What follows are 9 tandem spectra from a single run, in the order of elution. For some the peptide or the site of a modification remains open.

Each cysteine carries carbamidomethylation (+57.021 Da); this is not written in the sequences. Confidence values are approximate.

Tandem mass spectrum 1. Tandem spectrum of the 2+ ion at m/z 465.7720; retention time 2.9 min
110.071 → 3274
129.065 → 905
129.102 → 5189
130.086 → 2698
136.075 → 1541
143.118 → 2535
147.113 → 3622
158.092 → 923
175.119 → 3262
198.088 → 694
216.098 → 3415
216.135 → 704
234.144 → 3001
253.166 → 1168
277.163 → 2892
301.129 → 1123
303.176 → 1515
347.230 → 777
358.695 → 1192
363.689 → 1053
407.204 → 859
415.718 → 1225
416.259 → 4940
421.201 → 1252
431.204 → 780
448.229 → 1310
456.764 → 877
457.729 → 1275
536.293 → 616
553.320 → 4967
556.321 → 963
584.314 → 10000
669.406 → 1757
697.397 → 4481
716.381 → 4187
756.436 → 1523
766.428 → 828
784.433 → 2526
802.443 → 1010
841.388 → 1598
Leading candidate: QIRGELSK (confidence 0.55) / anything else (confidence 0.45)
Assignments: 129.102 = y1-H2O, 130.086 = y1-NH3, 147.113 = y1, 216.135 = y2-H2O, 234.144 = y2, 347.230 = y3, 456.764 = prec-H2O^2, 556.321 = a5, 584.314 = b5, 669.406 = a6, 697.397 = b6, 756.436 = a7, 784.433 = b7

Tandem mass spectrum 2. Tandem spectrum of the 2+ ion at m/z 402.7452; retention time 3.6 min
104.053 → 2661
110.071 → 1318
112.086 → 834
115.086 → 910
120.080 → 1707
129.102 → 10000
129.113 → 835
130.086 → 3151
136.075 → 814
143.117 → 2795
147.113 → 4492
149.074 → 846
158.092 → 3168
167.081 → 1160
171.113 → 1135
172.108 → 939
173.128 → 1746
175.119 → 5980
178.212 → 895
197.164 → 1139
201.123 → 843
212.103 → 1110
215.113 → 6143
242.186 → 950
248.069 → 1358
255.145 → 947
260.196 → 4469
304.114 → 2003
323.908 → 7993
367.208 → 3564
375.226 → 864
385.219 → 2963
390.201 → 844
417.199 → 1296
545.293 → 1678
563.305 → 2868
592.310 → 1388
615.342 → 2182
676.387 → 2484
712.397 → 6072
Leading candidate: KLSTDLK (confidence 0.85) / anything else (confidence 0.15)
Mods: none | Calculated monoisotopic mass: 803.4753 Da
Assignments: 129.102 = y1-H2O, 130.086 = y1-NH3, 147.113 = y1, 242.186 = b2, 260.196 = y2, 304.114 = internal-STD, 375.226 = y3, 417.199 = internal-LSTD, 545.293 = b5, 563.305 = y5, 676.387 = y6

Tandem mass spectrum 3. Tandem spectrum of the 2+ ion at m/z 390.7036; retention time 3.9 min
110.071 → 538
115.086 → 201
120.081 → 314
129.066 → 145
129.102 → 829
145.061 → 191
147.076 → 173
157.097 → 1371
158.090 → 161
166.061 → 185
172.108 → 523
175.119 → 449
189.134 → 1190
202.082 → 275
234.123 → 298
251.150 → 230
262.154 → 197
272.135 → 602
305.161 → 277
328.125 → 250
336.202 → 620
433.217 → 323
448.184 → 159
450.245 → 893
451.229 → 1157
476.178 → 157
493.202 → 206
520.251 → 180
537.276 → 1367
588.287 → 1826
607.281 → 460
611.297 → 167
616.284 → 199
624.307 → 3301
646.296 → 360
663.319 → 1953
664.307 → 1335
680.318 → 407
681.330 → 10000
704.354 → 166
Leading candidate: VGSAQYR (confidence 0.75) / anything else (confidence 0.25)
Assignments: 129.102 = a2, 145.061 = internal-GS, 157.097 = b2, 158.090 = y1-NH3, 175.119 = y1, 520.251 = y4-NH3, 537.276 = y4, 607.281 = y5-NH3, 624.307 = y5, 663.319 = y6-H2O, 664.307 = y6-NH3, 681.330 = y6

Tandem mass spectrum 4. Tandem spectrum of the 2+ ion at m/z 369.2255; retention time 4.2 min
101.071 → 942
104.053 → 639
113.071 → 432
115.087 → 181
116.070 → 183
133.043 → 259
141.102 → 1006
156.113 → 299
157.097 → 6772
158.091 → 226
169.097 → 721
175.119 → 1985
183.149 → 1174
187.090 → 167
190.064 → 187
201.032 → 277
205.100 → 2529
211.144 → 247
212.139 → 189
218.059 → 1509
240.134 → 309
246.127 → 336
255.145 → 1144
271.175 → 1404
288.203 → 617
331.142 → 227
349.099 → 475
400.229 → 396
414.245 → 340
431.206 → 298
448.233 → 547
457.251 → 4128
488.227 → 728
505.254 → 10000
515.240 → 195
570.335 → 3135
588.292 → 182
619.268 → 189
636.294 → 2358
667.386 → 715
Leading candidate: unidentified

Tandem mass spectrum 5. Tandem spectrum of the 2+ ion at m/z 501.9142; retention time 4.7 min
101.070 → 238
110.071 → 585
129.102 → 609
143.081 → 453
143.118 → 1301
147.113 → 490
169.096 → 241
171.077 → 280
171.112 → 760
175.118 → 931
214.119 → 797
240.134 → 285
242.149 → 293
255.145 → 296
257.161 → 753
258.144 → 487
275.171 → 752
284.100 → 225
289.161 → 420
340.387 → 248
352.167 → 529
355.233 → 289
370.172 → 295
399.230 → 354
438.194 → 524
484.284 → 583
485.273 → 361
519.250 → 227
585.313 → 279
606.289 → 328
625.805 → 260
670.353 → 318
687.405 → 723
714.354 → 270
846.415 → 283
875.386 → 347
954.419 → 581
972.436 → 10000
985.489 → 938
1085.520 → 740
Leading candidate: unidentified

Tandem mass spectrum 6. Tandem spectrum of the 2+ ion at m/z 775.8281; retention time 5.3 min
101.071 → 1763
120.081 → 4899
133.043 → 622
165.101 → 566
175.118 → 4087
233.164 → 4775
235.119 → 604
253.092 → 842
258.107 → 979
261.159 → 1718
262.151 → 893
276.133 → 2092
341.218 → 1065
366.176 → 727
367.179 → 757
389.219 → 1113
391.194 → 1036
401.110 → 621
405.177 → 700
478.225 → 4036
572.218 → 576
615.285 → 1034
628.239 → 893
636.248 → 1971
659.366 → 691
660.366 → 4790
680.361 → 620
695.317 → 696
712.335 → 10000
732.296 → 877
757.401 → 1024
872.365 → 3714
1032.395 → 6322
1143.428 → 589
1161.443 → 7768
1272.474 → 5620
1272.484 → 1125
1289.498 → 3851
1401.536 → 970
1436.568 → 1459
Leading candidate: none found

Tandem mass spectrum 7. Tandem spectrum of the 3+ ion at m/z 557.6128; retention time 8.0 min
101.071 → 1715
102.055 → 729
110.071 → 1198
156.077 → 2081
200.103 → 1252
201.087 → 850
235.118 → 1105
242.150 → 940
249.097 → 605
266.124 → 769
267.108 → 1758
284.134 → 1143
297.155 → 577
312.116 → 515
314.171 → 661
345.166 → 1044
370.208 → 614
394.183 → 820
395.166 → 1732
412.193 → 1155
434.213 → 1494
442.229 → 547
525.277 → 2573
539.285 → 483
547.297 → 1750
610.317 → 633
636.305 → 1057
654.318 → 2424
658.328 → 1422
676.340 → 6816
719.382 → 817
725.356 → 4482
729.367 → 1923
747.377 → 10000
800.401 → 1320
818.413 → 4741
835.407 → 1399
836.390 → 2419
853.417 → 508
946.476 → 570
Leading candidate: no confident match

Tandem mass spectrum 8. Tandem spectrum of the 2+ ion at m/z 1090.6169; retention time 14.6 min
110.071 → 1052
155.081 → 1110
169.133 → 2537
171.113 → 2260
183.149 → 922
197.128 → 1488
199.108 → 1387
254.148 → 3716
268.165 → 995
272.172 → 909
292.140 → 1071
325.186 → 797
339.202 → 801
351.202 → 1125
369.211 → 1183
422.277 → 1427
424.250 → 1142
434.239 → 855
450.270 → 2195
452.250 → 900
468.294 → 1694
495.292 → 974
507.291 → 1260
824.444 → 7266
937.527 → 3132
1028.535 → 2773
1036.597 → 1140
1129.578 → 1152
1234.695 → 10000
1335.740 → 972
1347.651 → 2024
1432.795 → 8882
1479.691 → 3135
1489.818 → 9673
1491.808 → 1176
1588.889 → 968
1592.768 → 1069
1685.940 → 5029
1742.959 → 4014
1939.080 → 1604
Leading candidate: VAAPVGPVGPTPTVLPMGAPVPR (confidence 0.90)
Mods: none | Calculated monoisotopic mass: 2179.2187 Da
Assignments: 155.081 = internal-GP, 169.133 = internal-PV-CO, 171.113 = b2, 197.128 = internal-PV, 199.108 = internal-PT, 254.148 = internal-PVG, 268.165 = internal-APV, 272.172 = y2, 325.186 = internal-APVG, 339.202 = b4, 351.202 = internal-PVGP, 450.270 = internal-PVGPV, 452.250 = internal-PVGPT, 468.294 = y4, 495.292 = b6, 507.291 = internal-PVGPVG, 824.444 = y8, 937.527 = y9, 1036.597 = y10, 1234.695 = y12, 1335.740 = y13, 1432.795 = y14, 1489.818 = y15, 1588.889 = y16, 1685.940 = y17, 1742.959 = y18, 1939.080 = y20

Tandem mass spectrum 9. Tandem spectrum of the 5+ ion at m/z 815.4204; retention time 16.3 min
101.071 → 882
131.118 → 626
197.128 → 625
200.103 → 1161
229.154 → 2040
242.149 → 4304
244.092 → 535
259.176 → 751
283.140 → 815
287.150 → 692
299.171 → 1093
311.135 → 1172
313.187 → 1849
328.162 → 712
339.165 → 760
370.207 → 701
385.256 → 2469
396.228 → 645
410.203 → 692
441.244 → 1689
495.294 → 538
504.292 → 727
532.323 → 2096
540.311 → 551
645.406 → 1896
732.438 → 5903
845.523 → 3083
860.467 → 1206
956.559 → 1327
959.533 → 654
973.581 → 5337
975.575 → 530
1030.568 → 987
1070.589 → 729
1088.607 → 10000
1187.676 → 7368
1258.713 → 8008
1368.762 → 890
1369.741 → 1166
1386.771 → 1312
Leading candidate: no reliable match

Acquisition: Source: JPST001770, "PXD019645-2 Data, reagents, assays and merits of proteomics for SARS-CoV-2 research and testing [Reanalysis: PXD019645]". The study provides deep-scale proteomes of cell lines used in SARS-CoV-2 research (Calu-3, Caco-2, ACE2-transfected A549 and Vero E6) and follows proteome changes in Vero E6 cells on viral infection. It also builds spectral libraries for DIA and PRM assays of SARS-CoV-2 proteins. The peptides result from digestion with trypsin. Acquisition was done on Orbitrap Fusion Lumos.